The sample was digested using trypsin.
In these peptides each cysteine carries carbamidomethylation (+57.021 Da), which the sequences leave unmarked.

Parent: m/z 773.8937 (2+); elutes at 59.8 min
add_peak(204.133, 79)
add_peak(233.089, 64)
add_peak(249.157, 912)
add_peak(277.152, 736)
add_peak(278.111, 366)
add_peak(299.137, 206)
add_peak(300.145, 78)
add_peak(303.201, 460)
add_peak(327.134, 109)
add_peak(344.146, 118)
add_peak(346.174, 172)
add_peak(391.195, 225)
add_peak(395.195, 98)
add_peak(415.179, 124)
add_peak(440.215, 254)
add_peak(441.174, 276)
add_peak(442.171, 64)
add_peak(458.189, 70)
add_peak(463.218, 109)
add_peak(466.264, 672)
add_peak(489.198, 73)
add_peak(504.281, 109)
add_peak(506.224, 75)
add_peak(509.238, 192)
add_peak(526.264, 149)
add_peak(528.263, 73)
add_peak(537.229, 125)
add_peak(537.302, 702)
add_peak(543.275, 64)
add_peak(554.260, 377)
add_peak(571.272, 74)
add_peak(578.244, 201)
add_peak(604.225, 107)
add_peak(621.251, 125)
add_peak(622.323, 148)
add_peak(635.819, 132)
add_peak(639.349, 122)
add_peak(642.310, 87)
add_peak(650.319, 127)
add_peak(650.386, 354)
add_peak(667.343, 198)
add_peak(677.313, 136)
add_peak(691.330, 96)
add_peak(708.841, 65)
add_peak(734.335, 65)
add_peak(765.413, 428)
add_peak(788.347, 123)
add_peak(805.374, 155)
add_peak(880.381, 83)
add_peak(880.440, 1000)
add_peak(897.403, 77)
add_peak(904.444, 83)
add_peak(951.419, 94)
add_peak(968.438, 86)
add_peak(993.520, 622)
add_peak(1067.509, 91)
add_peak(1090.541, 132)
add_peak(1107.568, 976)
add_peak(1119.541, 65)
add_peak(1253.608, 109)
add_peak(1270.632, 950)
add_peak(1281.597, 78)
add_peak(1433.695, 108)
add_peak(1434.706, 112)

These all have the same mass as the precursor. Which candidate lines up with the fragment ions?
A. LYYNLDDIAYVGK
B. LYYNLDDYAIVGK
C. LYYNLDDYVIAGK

LYYNLDDIAYVGK, option A. Matches among the b and y ions: 17 for A, 15 for B and 14 for C.

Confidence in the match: 99%
Peak identities:
204.133: y2
249.157: a2
277.152: b2
278.111: int YN
299.137: int YY-28
303.201: y3
327.134: int YY
344.146: int LDD
391.195: int YNL
415.179: int DDIA
440.215: b3
441.174: int YYN
458.189: int NLDD
463.218: int DIAY
466.264: y4
506.224: int YNLD
526.264: a4
537.229: b4-17
537.302: y5
554.260: b4
635.819: y11^2
639.349: a5
650.319: b5-17
650.386: y6
667.343: b5
708.841: y12-17^2
765.413: y7
880.381: b7-17
880.440: y8
897.403: b7
993.520: y9
1090.541: y10-17
1107.568: y10
1253.608: y11-17
1270.632: y11
1433.695: y12
1434.706: y12 M+1